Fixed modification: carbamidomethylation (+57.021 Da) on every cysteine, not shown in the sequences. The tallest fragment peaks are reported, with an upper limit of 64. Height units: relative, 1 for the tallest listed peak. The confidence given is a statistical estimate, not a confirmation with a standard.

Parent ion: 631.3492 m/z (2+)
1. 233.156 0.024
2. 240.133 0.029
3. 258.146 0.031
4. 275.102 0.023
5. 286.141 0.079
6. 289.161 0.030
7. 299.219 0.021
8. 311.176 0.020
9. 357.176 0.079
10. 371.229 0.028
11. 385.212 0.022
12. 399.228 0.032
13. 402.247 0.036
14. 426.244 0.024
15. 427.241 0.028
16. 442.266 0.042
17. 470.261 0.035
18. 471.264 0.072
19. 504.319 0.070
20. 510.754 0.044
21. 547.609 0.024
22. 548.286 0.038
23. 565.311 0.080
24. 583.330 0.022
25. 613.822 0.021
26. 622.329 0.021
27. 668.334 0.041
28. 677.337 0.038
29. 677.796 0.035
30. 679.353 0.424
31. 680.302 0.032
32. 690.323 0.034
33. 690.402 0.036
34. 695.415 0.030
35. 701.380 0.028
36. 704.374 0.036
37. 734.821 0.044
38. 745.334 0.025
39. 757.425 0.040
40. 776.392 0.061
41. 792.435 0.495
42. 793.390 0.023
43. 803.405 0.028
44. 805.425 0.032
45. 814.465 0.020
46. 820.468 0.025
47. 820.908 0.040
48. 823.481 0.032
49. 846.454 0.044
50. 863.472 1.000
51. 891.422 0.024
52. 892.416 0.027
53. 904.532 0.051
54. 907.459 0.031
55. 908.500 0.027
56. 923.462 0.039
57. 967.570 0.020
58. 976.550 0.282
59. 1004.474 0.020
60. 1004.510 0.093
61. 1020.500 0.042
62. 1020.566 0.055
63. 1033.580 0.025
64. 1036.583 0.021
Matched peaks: none
Candidate peptides: unknown
Measured neutral mass: 1260.684 Da

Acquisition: The analysed material came from Adineta vaga. Conditions of this sample: material: whole animal soluble protein extract. Proteins were subjected to digestion with trypsin. Instrument = timsTOF Pro.